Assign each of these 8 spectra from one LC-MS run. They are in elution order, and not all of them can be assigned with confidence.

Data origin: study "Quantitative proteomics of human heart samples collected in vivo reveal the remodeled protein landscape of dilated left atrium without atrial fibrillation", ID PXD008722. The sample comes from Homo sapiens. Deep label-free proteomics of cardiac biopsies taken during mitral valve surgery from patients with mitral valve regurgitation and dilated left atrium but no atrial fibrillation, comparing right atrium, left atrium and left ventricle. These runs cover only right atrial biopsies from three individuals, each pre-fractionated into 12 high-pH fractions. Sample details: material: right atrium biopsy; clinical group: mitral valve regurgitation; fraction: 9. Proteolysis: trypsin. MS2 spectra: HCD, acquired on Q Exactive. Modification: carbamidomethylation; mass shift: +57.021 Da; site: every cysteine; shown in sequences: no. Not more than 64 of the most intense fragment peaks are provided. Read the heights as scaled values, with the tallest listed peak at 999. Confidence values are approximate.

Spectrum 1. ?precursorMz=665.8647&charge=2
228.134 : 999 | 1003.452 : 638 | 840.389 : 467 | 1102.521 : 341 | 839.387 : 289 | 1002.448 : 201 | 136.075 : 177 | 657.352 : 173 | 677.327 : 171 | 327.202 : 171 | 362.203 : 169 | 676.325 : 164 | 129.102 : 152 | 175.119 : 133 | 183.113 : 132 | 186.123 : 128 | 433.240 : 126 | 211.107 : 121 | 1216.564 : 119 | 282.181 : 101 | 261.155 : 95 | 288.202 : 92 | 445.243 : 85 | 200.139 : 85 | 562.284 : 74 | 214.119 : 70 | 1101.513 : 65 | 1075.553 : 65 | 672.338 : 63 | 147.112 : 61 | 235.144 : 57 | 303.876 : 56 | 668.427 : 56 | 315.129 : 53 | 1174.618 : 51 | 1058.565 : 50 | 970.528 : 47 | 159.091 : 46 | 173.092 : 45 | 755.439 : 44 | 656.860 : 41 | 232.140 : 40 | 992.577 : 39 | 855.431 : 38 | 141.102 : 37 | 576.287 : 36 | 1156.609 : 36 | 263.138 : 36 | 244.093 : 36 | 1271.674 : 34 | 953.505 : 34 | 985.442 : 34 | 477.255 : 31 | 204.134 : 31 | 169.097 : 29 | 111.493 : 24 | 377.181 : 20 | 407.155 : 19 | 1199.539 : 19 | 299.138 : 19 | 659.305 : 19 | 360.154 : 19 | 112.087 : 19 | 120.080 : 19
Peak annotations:
175.119 → y1
576.287 → y4
1075.553 → y9
1174.618 → y10
755.439 → b7
970.528 → b9
1156.609 → b10
953.505 → b9-NH3
477.255 → b9-NH3++
656.860 → prec-H2O++
657.352 → prec-NH3++
112.087 → imm R-NH3
159.091 → imm W
Shortlist:
1. RVSAIVEQSWR | strong
Probably mixed in: INVYYNEATGGK, 2+, precursor 664.83. Ions: y1 147.112, y2 204.134, b2 228.134, y3 261.155, b3 327.202, y4 362.203, y5 433.240, y6 562.284, y7 676.325, y8 839.387, y9 1002.448, y10 1101.513

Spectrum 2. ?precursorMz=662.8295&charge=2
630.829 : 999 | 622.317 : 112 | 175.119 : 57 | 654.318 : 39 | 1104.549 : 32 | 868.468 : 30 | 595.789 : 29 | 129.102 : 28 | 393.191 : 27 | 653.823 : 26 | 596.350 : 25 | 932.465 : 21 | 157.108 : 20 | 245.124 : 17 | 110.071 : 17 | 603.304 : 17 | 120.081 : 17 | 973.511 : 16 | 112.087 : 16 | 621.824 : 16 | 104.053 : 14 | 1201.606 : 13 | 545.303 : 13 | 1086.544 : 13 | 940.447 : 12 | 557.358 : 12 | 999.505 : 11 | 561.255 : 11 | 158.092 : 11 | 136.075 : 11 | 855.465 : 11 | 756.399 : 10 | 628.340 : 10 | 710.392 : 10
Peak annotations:
175.119 → y1
393.191 → y3
932.465 → b8
157.108 → y1-H2O
158.092 → y1-NH3
245.124 → y2-NH3
973.511 → y9-CH4SO
1104.549 → y10-CH4SO
868.468 → b8-CH4SO
999.505 → b9-CH4SO
1086.544 → b10-CH4SO
630.829 → prec-CH4SO++
653.823 → prec-H2O++
654.318 → prec-NH3++
104.053 → imm M
112.087 → imm R-NH3
Shortlist:
1. RMALLM(ox)AEMSR | weak
2. RM(ox)ALLMAEMSR | very weak
The fragments leave the site open.

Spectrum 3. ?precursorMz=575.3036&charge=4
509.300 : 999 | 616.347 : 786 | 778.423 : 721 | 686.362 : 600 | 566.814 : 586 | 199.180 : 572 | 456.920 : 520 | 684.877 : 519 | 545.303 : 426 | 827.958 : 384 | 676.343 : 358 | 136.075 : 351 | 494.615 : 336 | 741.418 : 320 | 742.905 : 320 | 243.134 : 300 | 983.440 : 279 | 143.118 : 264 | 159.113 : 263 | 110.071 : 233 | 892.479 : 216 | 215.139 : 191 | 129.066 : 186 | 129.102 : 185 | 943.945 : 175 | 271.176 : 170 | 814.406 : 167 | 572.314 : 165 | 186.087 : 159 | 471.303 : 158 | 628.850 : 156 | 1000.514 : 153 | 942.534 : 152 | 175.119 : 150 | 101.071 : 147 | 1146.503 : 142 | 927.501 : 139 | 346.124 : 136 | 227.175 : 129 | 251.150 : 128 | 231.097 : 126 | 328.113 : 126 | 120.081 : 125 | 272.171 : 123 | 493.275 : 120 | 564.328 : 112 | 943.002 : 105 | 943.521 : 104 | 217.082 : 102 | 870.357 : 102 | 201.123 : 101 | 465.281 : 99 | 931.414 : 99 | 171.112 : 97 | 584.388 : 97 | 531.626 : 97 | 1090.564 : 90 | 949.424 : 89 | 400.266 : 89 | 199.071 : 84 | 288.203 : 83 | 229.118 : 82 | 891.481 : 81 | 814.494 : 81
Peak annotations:
175.119 → y1
272.171 → y2
400.266 → y3
471.303 → y4
584.388 → y5
942.534 → y8
564.328 → y10++
628.850 → y11++
686.362 → y12++
742.905 → y13++
778.423 → y14++
827.958 → y15++
892.479 → y16++
943.002 → y17++
1000.514 → y18++
129.066 → b2
186.087 → b3
676.343 → b20+++
101.071 → a2
328.113 → DTE-H2O internal
346.124 → DTE internal
Shortlist:
1. AGGLDTEVALDEGKQETLAKPR | very strong

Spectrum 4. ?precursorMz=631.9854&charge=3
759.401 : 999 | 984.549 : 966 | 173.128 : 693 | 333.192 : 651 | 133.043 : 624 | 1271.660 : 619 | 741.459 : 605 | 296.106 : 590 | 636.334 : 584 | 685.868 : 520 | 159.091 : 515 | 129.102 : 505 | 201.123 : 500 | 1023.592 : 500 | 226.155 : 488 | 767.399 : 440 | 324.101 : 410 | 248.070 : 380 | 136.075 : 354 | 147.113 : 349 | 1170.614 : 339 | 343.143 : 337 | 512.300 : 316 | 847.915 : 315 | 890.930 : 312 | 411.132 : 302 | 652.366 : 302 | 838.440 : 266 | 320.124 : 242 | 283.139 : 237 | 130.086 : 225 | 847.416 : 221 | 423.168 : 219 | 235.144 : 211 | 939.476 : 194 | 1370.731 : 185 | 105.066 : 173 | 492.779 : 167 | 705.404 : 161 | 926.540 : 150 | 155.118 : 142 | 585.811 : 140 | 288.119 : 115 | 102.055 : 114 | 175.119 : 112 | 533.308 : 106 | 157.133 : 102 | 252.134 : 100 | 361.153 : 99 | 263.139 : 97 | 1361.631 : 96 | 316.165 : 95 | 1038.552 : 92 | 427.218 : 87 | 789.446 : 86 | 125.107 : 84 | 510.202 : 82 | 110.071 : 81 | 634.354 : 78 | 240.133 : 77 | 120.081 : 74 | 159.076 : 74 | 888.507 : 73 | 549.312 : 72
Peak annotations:
147.113 → y1
333.192 → y2
533.308 → y4
759.401 → y6
984.549 → y8
492.779 → y8++
1170.614 → y10
585.811 → y10++
1271.660 → y11
636.334 → y11++
1370.731 → y12
685.868 → y12++
767.399 → y13++
847.416 → y14++
890.930 → y15++
201.123 → b2
361.153 → b3
1361.631 → b12
129.102 → y1-H2O
130.086 → y1-NH3
316.165 → y2-NH3
343.143 → b3-H2O
173.128 → a2
159.076 → TG internal
226.155 → PK internal
235.144 → YV-CO internal
248.070 → SC internal
263.139 → YV internal
288.119 → TGE internal
296.106 → CY-CO internal
324.101 → CY internal
411.132 → SCY internal
423.168 → CYV internal
427.218 → PETV internal
510.202 → SCYV internal
652.366 → PKPETV internal
102.055 → imm E
133.043 → imm C(cam)
136.075 → imm Y
159.091 → imm W
847.915 → y14++ iso1
Shortlist:
1. LSCYVTGEPKPETVWK | very strong

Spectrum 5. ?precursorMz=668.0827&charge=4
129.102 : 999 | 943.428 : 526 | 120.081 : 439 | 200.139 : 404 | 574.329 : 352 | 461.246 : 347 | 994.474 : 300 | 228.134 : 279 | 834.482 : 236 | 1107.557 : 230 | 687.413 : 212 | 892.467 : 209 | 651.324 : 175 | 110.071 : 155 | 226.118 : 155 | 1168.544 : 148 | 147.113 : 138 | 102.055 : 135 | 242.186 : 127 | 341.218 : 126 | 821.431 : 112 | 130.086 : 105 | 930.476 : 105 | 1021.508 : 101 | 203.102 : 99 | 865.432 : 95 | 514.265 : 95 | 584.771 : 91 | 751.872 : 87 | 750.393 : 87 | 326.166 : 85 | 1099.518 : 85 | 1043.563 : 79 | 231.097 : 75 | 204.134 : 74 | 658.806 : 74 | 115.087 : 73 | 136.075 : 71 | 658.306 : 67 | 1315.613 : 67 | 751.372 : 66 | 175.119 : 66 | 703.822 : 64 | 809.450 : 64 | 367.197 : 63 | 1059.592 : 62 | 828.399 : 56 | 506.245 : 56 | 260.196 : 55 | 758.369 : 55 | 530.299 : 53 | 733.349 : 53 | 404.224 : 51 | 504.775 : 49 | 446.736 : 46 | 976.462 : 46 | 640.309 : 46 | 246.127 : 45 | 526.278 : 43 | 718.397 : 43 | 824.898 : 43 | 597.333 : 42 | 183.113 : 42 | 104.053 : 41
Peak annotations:
147.113 → y1
204.134 → y2
367.197 → y3
514.265 → y4
651.324 → y5
326.166 → y5++
750.393 → y6
821.431 → y7
892.467 → y8
446.736 → y8++
1021.508 → y9
1099.518 → y19++
733.349 → y19+++
242.186 → b2
751.372 → b13++
824.898 → b14++
129.102 → y1-H2O
130.086 → y1-NH3
102.055 → imm E
104.053 → imm M
110.071 → imm H
120.081 → imm F
136.075 → imm Y
751.872 → b13++ iso1
Shortlist:
1. LKTEGNEQMKVENFEAAVHFYGK | very strong
Probably mixed in: RPTEICADPQFIIGGATR, 3+, precursor 668.01. Ions: y1 175.119, y4 404.224, y5 461.246, y6 574.329, b5 597.333, y7 687.413, b7 828.399, y8 834.482, b8 943.428, y10 1059.592, b10 1168.544, b11 1315.613

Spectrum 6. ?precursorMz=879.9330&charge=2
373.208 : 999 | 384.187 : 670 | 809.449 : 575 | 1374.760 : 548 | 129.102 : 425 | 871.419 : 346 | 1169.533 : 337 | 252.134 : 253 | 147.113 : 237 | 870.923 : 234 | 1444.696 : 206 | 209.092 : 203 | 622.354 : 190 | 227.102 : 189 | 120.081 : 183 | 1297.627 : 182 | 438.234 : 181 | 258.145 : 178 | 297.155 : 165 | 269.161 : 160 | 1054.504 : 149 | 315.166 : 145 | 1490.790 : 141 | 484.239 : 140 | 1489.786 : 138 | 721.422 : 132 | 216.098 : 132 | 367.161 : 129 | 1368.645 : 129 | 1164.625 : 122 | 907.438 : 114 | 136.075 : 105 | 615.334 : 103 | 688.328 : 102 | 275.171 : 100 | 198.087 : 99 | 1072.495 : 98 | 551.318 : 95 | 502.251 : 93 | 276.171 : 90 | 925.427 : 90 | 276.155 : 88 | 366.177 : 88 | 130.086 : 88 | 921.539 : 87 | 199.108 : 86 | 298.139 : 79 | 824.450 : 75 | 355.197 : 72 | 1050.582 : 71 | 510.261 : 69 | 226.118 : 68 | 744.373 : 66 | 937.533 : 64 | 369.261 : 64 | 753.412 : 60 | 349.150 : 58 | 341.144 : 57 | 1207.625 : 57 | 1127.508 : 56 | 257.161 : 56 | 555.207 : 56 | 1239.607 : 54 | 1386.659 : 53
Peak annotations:
147.113 → y1
276.155 → y2
373.208 → y3
502.251 → y4
615.334 → y5
744.373 → y6
907.438 → y7
1054.504 → y8
1169.533 → y9
1297.627 → y10
1444.696 → y11
216.098 → b2
315.166 → b3
1386.659 → b11
129.102 → y1-H2O
130.086 → y1-NH3
258.145 → y2-H2O
355.197 → y3-H2O
484.239 → y4-H2O
198.087 → b2-H2O
297.155 → b3-H2O
298.139 → b3-NH3
688.328 → b6-NH3
1127.508 → b9-NH3
1239.607 → b10-H2O
1368.645 → b11-H2O
870.923 → prec-H2O++
871.419 → prec-NH3++
199.108 → EP-CO internal
209.092 → EP-H2O internal
227.102 → EP internal
276.171 → FK internal
555.207 → DFYE internal
120.081 → imm F
136.075 → imm Y
Shortlist:
1. QSVFKDFYELEPEK | very strong

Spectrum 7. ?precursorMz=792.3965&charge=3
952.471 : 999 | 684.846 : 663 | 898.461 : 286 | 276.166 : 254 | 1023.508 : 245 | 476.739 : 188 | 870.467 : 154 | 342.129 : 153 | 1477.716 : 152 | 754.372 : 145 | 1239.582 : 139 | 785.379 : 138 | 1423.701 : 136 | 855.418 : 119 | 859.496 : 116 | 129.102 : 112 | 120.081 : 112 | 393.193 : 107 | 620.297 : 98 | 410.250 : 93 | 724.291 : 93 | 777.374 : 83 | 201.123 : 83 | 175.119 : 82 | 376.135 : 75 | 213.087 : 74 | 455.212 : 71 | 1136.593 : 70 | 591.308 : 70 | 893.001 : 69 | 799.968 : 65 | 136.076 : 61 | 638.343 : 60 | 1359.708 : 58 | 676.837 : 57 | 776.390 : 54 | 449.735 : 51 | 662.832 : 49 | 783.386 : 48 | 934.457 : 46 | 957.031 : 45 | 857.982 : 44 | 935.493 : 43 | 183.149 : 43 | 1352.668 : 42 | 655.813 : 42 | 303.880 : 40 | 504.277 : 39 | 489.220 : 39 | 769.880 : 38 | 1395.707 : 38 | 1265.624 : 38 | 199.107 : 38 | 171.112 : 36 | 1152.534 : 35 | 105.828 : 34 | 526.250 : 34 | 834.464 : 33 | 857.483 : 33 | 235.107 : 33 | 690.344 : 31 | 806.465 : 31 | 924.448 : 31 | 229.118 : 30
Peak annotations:
175.119 → y1
276.166 → y2
504.277 → y4
591.308 → y5
754.372 → y6
855.418 → y7
952.471 → y8
476.739 → y8++
1023.508 → y9
1136.593 → y10
1265.624 → y11
1477.716 → y13
410.250 → b4
638.343 → b6
785.379 → b7
393.193 → b7++
898.461 → b8
449.735 → b8++
1239.582 → b11
620.297 → b11++
1352.668 → b12
676.837 → b12++
1423.701 → b13
934.457 → y8-H2O
834.464 → b8-CH4SO
1359.708 → b13-CH4SO
870.467 → a8
1395.707 → a13
171.112 → PT-CO internal
199.107 → PT internal
201.123 → SL internal
213.087 → PD internal
229.118 → LD internal
342.129 → PDE internal
376.135 → PMM(ox) internal
455.212 → IPDE internal
489.220 → PMM(ox)I internal
526.250 → PDELA internal
136.076 → imm Y
Shortlist:
1. GRPVPMM(ox)IPDELAPTYSLDTR | strong

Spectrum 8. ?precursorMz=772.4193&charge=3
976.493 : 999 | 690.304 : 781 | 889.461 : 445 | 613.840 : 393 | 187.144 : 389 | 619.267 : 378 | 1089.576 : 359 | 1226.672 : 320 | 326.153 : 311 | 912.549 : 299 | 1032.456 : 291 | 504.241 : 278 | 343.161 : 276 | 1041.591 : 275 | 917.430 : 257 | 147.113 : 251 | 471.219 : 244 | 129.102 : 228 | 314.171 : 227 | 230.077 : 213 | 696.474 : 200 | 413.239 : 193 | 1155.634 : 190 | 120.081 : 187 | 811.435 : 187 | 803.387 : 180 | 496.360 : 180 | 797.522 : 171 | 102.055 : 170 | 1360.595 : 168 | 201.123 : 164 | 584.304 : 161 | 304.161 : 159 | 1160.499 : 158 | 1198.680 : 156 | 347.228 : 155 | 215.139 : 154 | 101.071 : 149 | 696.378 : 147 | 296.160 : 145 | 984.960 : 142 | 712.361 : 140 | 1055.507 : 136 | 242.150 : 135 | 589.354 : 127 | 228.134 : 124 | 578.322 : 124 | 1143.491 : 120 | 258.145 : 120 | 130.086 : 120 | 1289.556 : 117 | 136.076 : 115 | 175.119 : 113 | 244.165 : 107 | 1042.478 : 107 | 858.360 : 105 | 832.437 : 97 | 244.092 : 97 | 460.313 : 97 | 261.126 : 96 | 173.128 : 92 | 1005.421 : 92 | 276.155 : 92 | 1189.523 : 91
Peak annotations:
147.113 → y1
347.228 → y3
460.313 → y4
589.354 → y5
832.437 → y7
889.461 → y8
976.493 → y9
1089.576 → y10
496.360 → b4
696.474 → b6
797.522 → b7
912.549 → b8
1041.591 → b9
1155.634 → b10
578.322 → b10++
1226.672 → b11
613.840 → b11++
129.102 → y1-H2O
130.086 → y1-NH3
1198.680 → a11
258.145 → LSG internal
102.055 → imm E
Shortlist:
1. IRLISLTDENALSGNEELTVK | very strong